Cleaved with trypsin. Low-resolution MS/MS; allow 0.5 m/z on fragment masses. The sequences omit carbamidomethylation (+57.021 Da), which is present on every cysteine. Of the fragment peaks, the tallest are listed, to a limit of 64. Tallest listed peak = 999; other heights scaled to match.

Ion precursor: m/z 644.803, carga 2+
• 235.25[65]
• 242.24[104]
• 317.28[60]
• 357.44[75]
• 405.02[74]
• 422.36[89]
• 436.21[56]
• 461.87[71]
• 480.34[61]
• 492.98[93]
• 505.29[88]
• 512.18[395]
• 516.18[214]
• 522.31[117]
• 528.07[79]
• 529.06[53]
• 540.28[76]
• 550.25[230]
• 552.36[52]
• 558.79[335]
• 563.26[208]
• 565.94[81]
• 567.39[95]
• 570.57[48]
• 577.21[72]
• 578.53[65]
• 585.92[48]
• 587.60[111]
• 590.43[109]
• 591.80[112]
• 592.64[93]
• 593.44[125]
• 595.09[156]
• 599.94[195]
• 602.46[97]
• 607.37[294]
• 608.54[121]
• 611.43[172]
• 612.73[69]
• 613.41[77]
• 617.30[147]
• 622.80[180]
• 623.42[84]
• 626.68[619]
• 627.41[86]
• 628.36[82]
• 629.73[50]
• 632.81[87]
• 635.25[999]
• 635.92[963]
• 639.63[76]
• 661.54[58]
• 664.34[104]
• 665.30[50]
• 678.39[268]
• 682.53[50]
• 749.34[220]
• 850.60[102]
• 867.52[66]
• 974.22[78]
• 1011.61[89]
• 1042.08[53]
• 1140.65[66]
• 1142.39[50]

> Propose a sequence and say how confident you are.
* ATFGYAAGQM(+15.99)QK | firm, 99%

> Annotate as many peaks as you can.
y3 at 422.36; y4 at 550.25; y5 at 607.37; y6 at 678.39; y7 at 749.34; y10++ at 558.79; b5 at 540.28; b6 at 611.43; b7 at 682.53; b9 at 867.52; b11 at 1142.39; b5-H2O at 522.31; b6-H2O at 593.44; b7-H2O at 664.34; a5 at 512.18; precursor-H2O++ at 635.92; y5 isotope at 608.54; b7-H2O isotope at 665.30

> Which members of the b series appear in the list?
b5, b6, b7, b9 and b11.

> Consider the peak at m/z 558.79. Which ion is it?
The ion y10++ accounts for m/z 558.79: the last 10 residues (FGYAAGQMQK), charge 2+.

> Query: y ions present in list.
y3, y4, y5, y6, y7 and y10.

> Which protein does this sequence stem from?
Peptidase S8/S53 domain-containing protein (M408DRAFT_21628, A0A0C3BH50), residues 176 to 187.